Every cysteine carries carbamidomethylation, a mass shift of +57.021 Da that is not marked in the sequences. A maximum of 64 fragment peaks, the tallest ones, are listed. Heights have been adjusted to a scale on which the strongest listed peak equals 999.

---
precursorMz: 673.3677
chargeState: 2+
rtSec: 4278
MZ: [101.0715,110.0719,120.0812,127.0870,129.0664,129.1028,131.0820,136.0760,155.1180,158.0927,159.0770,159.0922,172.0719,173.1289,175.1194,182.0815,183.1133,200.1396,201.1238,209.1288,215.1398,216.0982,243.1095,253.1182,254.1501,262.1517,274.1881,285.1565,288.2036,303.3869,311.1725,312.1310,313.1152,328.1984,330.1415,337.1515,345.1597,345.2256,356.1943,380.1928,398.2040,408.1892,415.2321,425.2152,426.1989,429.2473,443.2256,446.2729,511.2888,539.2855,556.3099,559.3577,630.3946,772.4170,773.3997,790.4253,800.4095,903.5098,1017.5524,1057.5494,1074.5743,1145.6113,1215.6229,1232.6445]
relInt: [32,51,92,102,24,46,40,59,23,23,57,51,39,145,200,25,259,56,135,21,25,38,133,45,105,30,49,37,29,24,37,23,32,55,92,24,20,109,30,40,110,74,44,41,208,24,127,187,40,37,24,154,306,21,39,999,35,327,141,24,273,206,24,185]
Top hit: ISAGNICALTGLR (confidence 0.99)
Molecular formula: C56H100N18O18S
Calculated monoisotopic mass: 1344.7184 Da
Mass error: +1.8 ppm
Explained intensity: 83%
Bonds covered: 12 of 12
Protein match: Elongation factor 2 (fusA, Q6LXI2)
Residues: 352-364
Organism: Methanococcus maripaludis
Order not fixed by the main ion series: none
Fragment annotation: y1 (175.1194), y2 (288.2036), y3 (345.2256), y4 (446.2729), y5 (559.3577), y6 (630.3946), y7 (790.4253), y8 (903.5098), y9 (1017.5524), y10 (1074.5743), y11 (1145.6113), y12 (1232.6445), b2 (201.1238), b5 (443.2256), b6 (556.3099), y1-NH3 (158.0927), y3-NH3 (328.1984), y4-NH3 (429.2473), y7-H2O (772.4170), y7-NH3 (773.3997), y10-NH3 (1057.5494), y12-NH3 (1215.6229), b2-H2O (183.1133), b3-H2O (254.1501), b4-H2O (311.1725), b5-H2O (425.2152), b5-NH3 (426.1989), b6-NH3 (539.2855), a2 (173.1289), a5 (415.2321), internal AG-CO (101.0715), internal AG (129.0664), internal SA-CO (131.0820), internal SA (159.0770), internal GN (172.0719), internal LT (215.1398), internal SAG (216.0982), internal AGN (243.1095), internal GNI (285.1565), internal SAGN (330.1415), internal ICA (345.1597), internal AGNI (356.1943)

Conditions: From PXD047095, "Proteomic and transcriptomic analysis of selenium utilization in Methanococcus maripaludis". Biological source: Methanococcus maripaludis. Recorded for this sample: strain: JJ (DSM 2067); genome: CP026606; material: cells; medium: McSe medium. Enzyme used for proteolysis: trypsin. Fragmentation by HCD; spectra measured on Q Exactive.